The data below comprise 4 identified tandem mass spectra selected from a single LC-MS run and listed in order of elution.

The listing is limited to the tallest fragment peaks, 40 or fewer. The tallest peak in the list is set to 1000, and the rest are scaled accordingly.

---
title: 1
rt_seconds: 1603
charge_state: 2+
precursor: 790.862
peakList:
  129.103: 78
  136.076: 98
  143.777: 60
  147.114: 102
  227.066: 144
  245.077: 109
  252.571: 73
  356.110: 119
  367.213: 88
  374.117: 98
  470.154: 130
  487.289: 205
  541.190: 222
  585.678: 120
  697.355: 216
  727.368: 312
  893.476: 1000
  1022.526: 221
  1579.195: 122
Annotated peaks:
147.114 y1 +K
697.355 y6
893.476 y8 +PV
1022.526 y9 +E
245.077 b2 +ED
374.117 b3 +E
129.103 y1-H2O
227.066 b2-H2O
356.110 b3-H2O
470.154 b4-H2O
541.190 b5-H2O
136.076 Y immonium
Proposed peptide: EDENAEPVGTTYQK [strong, 90%]
PTMs: none
Matched intensity: 72%
Bond coverage: 6 of 13
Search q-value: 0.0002

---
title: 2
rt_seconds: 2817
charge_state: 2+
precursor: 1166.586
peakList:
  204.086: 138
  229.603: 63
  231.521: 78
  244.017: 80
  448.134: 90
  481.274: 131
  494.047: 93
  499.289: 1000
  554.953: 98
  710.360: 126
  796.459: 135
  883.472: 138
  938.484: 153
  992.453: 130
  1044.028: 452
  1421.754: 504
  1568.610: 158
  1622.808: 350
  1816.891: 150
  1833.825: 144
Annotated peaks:
499.289 y5
796.459 y8 +PSL
883.472 y9 +S
1421.754 y17
1622.808 y20 +GGS
938.484 y23(2+) +PGV
1044.028 y26(2+) +PGG
710.360 b9
481.274 y5-H2O
Proposed peptide: TGSPGGPGVGGSPGGGAAGASPSLPPSAK [strong, 90%]
PTMs: none
Matched intensity: 71%
Bond coverage: 7 of 28
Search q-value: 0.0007

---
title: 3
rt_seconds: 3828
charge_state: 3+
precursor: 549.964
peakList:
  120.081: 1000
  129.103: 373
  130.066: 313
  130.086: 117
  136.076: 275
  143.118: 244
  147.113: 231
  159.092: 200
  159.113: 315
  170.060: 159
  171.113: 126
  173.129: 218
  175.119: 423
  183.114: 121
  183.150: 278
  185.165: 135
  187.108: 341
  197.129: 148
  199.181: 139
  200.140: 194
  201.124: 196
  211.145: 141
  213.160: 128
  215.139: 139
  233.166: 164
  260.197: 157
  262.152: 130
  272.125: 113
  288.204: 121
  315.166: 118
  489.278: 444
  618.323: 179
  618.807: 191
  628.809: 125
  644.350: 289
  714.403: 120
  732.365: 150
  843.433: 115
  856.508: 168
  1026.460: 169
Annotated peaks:
175.119 y1 +R
288.204 y2 +L
489.278 y5 +GGS
618.323 y6 +E
732.365 y7 +N
628.809 b12-NH3(2+)
315.166 internal GGSL
120.081 F immonium
Proposed peptide: IKDVLAEFNEGGSLR [strong, 90%]
PTMs: none
Matched intensity: 29%
Bond coverage: 5 of 14
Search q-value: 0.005

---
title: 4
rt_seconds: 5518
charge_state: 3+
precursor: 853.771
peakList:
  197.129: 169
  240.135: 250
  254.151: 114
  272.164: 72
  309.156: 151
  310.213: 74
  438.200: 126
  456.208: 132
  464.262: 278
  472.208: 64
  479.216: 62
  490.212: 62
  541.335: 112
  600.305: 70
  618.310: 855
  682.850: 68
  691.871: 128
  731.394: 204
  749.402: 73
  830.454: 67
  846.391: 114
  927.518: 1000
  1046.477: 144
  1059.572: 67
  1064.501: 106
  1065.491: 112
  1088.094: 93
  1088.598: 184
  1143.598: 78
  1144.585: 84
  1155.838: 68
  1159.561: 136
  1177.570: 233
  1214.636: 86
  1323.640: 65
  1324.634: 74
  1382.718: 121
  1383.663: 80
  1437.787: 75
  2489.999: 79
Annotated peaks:
618.310 y6
731.394 y7 +I
830.454 y8 +V
927.518 y9 +P
464.262 y9(2+)
1143.598 y11 +SE
1214.636 y12 +A
1382.718 y14 +PA
691.871 y14(2+)
846.391 b9
1064.501 b11 +FA
1177.570 b12 +L
600.305 y6-H2O
682.850 y14-H2O(2+)
1046.477 b11-H2O
1159.561 b12-H2O
197.129 internal PV
240.135 internal PAA
310.213 internal PVI
456.208 internal PAASE
472.208 internal PSSAE
Proposed peptide: GSGSVDETLFALPAASEPVIPSSAEK [strong, 90%]
PTMs: none
Matched intensity: 71%
Bond coverage: 9 of 25
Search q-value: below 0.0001

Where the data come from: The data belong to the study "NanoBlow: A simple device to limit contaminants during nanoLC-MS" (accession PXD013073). This sample is of Mus musculus origin. Recorded for this sample: material: brain tryptic digest; dose: 100 ng peptide injected. The peptides come from proteins digested with trypsin. The spectra come from Q Exactive, and fragmentation was by HCD.